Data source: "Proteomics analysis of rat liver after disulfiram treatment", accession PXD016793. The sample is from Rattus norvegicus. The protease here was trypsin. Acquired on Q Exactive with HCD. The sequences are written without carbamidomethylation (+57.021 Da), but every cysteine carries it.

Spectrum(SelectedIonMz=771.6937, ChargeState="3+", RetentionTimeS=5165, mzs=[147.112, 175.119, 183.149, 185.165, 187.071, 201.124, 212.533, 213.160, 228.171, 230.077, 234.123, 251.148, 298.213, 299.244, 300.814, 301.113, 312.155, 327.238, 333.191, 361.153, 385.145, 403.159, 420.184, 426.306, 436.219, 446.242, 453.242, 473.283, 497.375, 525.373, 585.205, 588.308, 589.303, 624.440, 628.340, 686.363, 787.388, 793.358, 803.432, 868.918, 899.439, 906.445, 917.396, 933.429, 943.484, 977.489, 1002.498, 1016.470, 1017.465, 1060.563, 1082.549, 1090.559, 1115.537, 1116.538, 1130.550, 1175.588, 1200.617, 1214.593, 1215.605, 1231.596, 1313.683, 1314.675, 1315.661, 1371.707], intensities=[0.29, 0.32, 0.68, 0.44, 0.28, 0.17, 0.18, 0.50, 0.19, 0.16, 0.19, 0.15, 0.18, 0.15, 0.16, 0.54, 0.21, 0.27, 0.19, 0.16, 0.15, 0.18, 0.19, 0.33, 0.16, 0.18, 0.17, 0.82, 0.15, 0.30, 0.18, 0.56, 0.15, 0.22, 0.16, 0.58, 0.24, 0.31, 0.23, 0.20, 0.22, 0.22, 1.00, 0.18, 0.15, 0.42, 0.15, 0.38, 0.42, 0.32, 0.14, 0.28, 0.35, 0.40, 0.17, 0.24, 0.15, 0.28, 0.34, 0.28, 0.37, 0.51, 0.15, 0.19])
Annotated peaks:
175.119,y1
187.071,b2
301.113,b3
312.155,int(DPV)
473.283,y4
588.308,y5
686.363,y13^2+
787.388,y15^2+
803.432,y7
868.918,y16^2+
933.429,y17^2+
1060.563,y10
1175.588,y11
1371.707,y13
Putative peptide: ADNFEYSDPVDGSISKN[Deamidated]QGLR
Estimated confidence: 0.95
Modifications: deamidation on N17; Chemical formula: C98H149N27O38; Monoisotopic mass: 2312.0557 Da; Mass error: +1.5 ppm; Cleavages seen: 12 of 20; Source protein: Phosphoglucomutase-1 (Pgm1, P38652); Organism: Rattus norvegicus; Precursor neutral mass: 2312.059 Da; Stretches of unproven order: A1-D2, S7-D8, P9-V10, G12-I14, S15-K16, Q18-L20